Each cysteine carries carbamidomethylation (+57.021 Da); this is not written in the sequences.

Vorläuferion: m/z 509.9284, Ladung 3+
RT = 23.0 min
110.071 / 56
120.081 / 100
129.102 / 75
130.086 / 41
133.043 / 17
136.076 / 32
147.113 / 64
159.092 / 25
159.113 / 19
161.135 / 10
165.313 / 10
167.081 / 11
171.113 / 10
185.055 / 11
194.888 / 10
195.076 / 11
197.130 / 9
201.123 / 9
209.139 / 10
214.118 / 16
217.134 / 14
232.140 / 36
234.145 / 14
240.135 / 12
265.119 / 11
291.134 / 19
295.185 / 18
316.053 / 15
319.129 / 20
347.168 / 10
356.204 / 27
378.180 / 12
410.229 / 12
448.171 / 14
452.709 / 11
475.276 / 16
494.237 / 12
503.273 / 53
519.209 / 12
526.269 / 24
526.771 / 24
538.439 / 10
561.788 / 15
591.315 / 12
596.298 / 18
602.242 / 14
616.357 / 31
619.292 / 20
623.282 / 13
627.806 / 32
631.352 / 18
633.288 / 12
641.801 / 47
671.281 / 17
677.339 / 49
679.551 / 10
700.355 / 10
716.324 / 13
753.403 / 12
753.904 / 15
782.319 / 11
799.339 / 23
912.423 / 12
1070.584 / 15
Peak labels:
* 120.08 = imm F
* 129.10 = y1-H2O
* 130.09 = y1-NH3
* 133.04 = imm C(cam)
* 147.11 = y1
* 356.20 = b3
* 475.28 = a4
* 503.27 = b4
* 526.27 = b9^2+
* 526.77 = b9^2+ isotope
* 561.79 = b10^2+
* 616.36 = b5
* 633.29 = b11-NH3^2+
* 641.80 = b11^2+
* 671.28 = y6
* 677.34 = y12-H2O^2+
* 782.32 = y7-NH3
* 799.34 = y7
* 912.42 = y8
Likeliest peptide: RAQFILQGDACVK with a sodium ion in place of a proton (+21.982 Da); the site is not settled (confidence 90%)
Organism: Bos taurus

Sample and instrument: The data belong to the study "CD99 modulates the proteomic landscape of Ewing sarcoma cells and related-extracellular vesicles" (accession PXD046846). Sample: Homo sapiens. Recorded for this sample: strain: TC-71; material: extracellular vesicles from cell culture medium; health: Ewing sarcoma; medium: IMDM with 10% vesicle-depleted fetal bovine serum; time: 24 h conditioning; extract: RIPA lysate, tryptic digest. The digestion used trypsin. Mass spectrometer: Q Exactive.